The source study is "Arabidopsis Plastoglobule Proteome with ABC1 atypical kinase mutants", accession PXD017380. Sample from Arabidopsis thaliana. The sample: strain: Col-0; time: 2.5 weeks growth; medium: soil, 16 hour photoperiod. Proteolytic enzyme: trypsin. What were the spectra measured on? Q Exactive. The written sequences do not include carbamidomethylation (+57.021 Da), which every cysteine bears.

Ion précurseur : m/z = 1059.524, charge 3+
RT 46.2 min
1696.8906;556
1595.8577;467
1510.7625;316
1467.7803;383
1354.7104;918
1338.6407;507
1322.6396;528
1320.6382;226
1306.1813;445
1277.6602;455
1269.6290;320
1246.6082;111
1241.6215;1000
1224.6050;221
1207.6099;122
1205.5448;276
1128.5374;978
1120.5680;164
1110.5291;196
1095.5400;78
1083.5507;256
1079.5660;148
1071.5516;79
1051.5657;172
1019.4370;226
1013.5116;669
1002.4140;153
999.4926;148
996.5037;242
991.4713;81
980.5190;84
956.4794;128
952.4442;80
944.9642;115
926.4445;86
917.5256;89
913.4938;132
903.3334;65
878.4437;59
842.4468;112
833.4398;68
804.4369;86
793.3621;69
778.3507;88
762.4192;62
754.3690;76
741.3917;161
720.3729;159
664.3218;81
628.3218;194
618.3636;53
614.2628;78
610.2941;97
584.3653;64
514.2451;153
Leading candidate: YGANCGPEAVWFKTGALLLDGNTLNYFGK [fairly confident]
Chemical formula: C146H214N36O42S | Intensity explained: 57% | Measured neutral mass: 3175.550 Da
Identified fragments:
1696.8906;556 "y16"
1595.8577;467 "y15"
1510.7625;316 "unknown"
1467.7803;383 "y13"
1354.7104;918 "y12"
1338.6407;507 "unknown"
1322.6396;528 "unknown"
1320.6382;226 "unknown"
1306.1813;445 "y24(2+)"
1277.6602;455 "y23(2+)"
1269.6290;320 "unknown"
1246.6082;111 "unknown"
1241.6215;1000 "y11"
1224.6050;221 "y11-NH3"
1207.6099;122 "unknown"
1205.5448;276 "unknown"
1128.5374;978 "y10"
1120.5680;164 "unknown"
1110.5291;196 "y10-H2O"
1095.5400;78 "unknown"
1083.5507;256 "unknown"
1079.5660;148 "y19(2+)"
1071.5516;79 "unknown"
1051.5657;172 "unknown"
1019.4370;226 "b10"
1013.5116;669 "y9"
1002.4140;153 "b10-NH3"
999.4926;148 "unknown"
996.5037;242 "unknown"
991.4713;81 "unknown"
980.5190;84 "unknown"
956.4794;128 "y8"
952.4442;80 "unknown"
944.9642;115 "unknown"
926.4445;86 "unknown"
917.5256;89 "unknown"
913.4938;132 "unknown"
903.3334;65 "b9-NH3"
878.4437;59 "unknown"
842.4468;112 "y7"
833.4398;68 "unknown"
804.4369;86 "unknown"
793.3621;69 "unknown"
778.3507;88 "unknown"
762.4192;62 "unknown"
754.3690;76 "unknown"
741.3917;161 "y6"
720.3729;159 "unknown"
664.3218;81 "unknown"
628.3218;194 "unknown"
618.3636;53 "unknown"
614.2628;78 "unknown"
610.2941;97 "unknown"
584.3653;64 "unknown"
514.2451;153 "unknown"